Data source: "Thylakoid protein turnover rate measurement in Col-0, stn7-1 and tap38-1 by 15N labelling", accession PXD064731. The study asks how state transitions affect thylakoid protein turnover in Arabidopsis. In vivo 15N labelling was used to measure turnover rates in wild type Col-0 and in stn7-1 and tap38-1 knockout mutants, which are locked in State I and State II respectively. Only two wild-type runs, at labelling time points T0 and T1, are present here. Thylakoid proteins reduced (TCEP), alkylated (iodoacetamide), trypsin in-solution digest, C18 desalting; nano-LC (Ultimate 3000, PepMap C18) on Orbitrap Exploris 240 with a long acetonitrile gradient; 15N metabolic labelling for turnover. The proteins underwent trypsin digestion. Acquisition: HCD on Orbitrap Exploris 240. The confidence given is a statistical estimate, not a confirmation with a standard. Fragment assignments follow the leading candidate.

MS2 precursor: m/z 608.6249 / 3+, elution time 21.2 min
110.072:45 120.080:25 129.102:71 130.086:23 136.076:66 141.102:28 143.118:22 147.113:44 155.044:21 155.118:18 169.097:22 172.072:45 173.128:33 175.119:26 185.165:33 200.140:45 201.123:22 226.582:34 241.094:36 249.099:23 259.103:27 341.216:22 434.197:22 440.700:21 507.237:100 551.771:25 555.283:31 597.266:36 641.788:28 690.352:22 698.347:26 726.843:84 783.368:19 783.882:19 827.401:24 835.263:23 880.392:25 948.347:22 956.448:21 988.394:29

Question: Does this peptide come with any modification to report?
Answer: No, none.

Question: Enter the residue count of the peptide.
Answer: Its length is 15 residues.

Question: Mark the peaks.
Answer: 147.113 y1, 698.347 y5, 827.401 y6, 956.448 y7, 641.788 y9^2, 726.843 y11^2, 783.368 y12^2, 172.072 b2, 259.103 b3, 129.102 y1-18, 130.086 y1-17, 155.044 b2-17, 241.094 b3-18, 110.072 imm H, 136.076 imm Y

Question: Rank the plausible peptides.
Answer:
* GNSIGIYYEEHEREK, confident, 99%

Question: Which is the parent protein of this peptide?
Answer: (thale cress) hypothetical protein (AT9943_LOCUS5496, A0A7G2E7B3), residues 739 to 753; it is shared, with other genes numbering 2.

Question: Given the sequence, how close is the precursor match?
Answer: The calculated value is m/z 608.6235, and the resulting error is +2.3 ppm.